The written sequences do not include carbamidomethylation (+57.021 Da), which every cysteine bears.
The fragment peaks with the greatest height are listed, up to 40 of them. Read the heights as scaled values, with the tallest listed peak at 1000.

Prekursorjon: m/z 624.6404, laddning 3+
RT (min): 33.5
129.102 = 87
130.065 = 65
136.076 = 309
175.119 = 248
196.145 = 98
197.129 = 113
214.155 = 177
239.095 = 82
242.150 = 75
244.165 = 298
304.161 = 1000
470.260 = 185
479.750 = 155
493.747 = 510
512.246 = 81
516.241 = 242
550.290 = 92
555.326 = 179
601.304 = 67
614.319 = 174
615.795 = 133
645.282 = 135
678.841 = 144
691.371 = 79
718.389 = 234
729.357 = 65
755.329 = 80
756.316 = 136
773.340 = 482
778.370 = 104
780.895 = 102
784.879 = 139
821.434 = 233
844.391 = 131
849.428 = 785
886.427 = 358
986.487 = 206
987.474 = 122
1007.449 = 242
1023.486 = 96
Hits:
  RVGIEYMHIQEPDER [almost certain]
Elemental formula: C80H126N24O26S | Calculated monoisotopic mass: 1870.8996 Da | Matched intensity: 71% | Bond coverage: 9 of 14 | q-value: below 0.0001 | Organism: Frankia alni | Measured neutral mass: 1870.899 Da | Order not fixed by the main ion series: R1-E5, P12-D13
Peak annotations:
mz,ion
304.161,y2
849.428,b7
493.747,b8^2
773.340,y6
886.427,y7
136.076,Y immonium
175.119,y1
516.241,y4
718.389,b6
821.434,a7
986.487,b8
555.326,b5
614.319,b10^2
678.841,b11^2
784.879,b13^2
756.316,y6-NH3
645.282,y5
1023.486,y8
550.290,b9^2
512.246,y8^2
755.329,y6-H2O
Apparently also in the isolation window: QIYDQMPEPK (2+), giving b2 242.150, y2 244.165, y4 470.260, y5 601.304, y6 729.357, y7 844.391, y8 1007.449

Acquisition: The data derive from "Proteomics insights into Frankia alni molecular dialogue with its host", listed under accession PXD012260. The sample was sourced from Frankia alni ACN14a. Sample conditions: strain: ACN14a. Digestion of the proteins employed trypsin. Recorded on Q Exactive.